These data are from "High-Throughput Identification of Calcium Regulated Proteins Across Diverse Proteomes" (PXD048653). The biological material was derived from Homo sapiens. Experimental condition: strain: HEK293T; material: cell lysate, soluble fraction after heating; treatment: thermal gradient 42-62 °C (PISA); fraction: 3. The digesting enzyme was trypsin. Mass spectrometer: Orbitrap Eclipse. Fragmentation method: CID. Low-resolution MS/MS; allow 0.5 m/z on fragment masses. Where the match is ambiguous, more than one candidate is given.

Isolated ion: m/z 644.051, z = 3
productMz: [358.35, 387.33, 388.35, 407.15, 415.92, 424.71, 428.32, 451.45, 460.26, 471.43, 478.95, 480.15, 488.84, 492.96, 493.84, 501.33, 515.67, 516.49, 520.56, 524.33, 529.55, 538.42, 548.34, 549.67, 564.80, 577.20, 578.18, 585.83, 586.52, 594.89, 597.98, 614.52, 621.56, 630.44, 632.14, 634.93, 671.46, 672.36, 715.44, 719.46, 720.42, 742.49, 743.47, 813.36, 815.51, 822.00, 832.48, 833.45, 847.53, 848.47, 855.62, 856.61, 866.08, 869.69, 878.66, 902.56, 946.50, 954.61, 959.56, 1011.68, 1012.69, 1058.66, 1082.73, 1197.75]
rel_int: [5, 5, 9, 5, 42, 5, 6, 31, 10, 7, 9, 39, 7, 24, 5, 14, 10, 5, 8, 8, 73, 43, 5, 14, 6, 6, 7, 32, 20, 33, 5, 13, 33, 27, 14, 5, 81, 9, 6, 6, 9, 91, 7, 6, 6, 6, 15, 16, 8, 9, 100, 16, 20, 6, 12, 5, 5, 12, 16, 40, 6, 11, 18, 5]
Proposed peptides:
- QATK(+304.21)DAGVIAGLNVLR, probability 0.99
Molecular formula: C78[13C]7H149N23[15N]2O25; Explained intensity: 65%; Bonds covered: 14 of 15; Measured neutral mass: 1929.131 Da; Residues whose order the peaks leave open: Q1-A2
Matched peaks: y3 387.33; y4 501.33; y5 614.52; y6 671.46; y7 742.49; y8 855.62; y8^2 428.32; y9 954.61; y10 1011.68; y11 1082.73; y12 1197.75; y13^2 815.51; y14^2 866.08; b5 848.47; b6^2 460.26; b7^2 488.84; b8^2 538.42; b9^2 594.89; b10^2 630.44; b14^2 822.00; b15^2 878.66; b6-17 902.56; b7-17 959.56; b8-17 1058.66; b8-18^2 529.55; b10-18^2 621.56; b15-18^2 869.69; y6+i 672.36; y7+i 743.47; y8+i 856.61; y10+i 1012.69